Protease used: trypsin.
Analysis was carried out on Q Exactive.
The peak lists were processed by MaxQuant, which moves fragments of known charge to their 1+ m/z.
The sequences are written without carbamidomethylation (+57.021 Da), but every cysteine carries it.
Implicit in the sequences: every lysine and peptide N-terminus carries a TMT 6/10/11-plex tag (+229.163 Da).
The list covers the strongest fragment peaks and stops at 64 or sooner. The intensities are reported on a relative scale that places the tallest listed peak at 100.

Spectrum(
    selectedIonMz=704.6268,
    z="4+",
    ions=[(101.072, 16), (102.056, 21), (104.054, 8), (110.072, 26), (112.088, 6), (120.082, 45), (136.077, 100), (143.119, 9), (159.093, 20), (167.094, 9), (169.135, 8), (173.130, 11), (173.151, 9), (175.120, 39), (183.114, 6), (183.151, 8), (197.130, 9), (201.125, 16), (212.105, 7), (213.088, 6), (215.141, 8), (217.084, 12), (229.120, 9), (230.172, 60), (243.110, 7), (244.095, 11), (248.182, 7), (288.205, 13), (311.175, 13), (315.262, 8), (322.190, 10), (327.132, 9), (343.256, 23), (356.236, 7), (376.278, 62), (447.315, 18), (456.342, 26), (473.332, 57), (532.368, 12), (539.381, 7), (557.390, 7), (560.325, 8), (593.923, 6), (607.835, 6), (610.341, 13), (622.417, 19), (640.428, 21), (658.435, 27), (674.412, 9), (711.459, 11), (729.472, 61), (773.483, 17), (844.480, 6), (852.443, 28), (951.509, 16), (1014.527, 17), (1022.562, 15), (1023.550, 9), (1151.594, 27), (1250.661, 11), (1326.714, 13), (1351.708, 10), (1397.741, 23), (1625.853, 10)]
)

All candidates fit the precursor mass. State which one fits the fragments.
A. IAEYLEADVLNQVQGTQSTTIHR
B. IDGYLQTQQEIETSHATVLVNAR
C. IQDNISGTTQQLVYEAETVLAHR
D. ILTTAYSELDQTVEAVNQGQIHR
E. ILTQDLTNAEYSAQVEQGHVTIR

ILTTAYSELDQTVEAVNQGQIHR, choice D.

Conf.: 98%
Labelled peaks:
immonium Q 101.072
immonium E 102.056
immonium H 110.072
immonium R-NH3 112.088
immonium Y 136.077
TV-CO internal 173.130
y1 175.120
TV-H2O internal 183.114
LT-H2O internal 197.130
TV internal 201.125
LT internal 215.141
SE internal 217.084
LD internal 229.120
cleaved tag 230.172
NQ internal 243.110
DQ internal 244.095
a1 315.262
b1 343.256
b2 456.342
b3-H2O 539.381
b3 557.390
y5 610.341
b4-H2O 640.428
b4 658.435
b5-H2O 711.459
b5 729.472
y7 852.443
y8 951.509
y9 1022.562
y10 1151.594
y11 1250.661
y12 1351.708